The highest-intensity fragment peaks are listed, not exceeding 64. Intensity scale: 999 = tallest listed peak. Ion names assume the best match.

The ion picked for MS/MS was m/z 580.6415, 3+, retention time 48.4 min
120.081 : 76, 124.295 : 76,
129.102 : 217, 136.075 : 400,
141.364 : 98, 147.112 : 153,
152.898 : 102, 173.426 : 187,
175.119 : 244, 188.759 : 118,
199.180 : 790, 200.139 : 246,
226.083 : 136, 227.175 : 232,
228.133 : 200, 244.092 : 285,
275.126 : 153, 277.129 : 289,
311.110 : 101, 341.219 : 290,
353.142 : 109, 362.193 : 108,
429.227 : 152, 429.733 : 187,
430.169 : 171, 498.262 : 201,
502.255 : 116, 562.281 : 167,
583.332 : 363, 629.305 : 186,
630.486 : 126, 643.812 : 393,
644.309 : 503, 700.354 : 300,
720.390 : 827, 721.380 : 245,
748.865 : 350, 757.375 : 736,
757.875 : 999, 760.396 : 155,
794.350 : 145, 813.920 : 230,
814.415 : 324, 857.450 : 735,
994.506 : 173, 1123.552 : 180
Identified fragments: y1 = 175.12 | y5 = 583.33 | y6 = 720.39 | y7 = 857.45 | y7²⁺ = 429.23 | y8 = 994.51 | y9 = 1123.55 | y9²⁺ = 562.28 | y10²⁺ = 643.81 | y11²⁺ = 700.35 | y12²⁺ = 757.38 | y13²⁺ = 813.92 | b2 = 227.18 | b3 = 341.22 | y12-NH3²⁺ = 748.87 | b8-NH3²⁺ = 502.26 | a2 = 199.18 | LN-CO internal = 200.14 | LN internal = 228.13 | HH internal = 275.13 | imm(Y) = 136.08 | y10²⁺ 13C = 644.31 | y12²⁺ 13C = 757.88 | y13²⁺ 13C = 814.42
Call: LLNLYEHHHSAHLR (prob. 99%)
Modified residues: none | Formula: C78H118N26O20 | Calculated mass: 1738.9016 Da | Precursor mass error: +0.6 ppm | Cleavages seen: 10 of 13 | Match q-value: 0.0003 | Protein match: Lanosterol synthase (LSS, P48449) | Taxon: Homo sapiens | Neutral mass: 1738.903 Da

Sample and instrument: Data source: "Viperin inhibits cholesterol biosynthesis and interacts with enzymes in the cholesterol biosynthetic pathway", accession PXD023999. This one is from Homo sapiens. The sample: strain: HEK293T; material: cells; genotype: 3x-FLAG-viperin overexpression; treatment: anti-FLAG pull-down; extract: anti-FLAG immunoprecipitation. Digestion of the proteins employed trypsin. Setup: Orbitrap Fusion, HCD.